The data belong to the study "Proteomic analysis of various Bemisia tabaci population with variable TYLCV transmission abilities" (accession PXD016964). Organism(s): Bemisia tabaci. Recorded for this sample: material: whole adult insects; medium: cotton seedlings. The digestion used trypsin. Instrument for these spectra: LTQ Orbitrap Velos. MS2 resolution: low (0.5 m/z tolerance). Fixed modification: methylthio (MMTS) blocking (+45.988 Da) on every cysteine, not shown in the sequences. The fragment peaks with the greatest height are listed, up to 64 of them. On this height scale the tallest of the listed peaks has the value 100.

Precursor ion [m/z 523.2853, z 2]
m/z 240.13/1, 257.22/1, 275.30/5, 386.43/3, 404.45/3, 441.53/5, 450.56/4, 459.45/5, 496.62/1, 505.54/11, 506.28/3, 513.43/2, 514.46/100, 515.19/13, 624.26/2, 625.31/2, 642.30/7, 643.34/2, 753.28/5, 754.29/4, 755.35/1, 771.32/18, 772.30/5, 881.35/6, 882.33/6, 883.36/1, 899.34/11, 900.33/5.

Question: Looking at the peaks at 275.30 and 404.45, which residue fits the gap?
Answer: That is a gap of 129.15, so it matches glutamate (E) (residue mass 129.04).

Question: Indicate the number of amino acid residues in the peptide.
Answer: 8 residues long.

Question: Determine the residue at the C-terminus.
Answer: K (lysine).

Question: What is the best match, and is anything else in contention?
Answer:
1. QREVEEKK 0.98

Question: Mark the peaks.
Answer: 514.46 parent-H2O++ | 771.32 b6 | 899.34 b7 | 642.30 b5 | 881.35 b7-H2O | 772.30 b6 isotope | 275.30 y2 | 900.33 b7 isotope | 459.45 y7++ | 753.28 b6-H2O | 404.45 y3 | 643.34 b5 isotope | 625.31 b5-NH3 | 624.26 b5-H2O | 513.43 b4

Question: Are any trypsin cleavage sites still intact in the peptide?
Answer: Yes; the enzyme missed 2, after R2 and K7.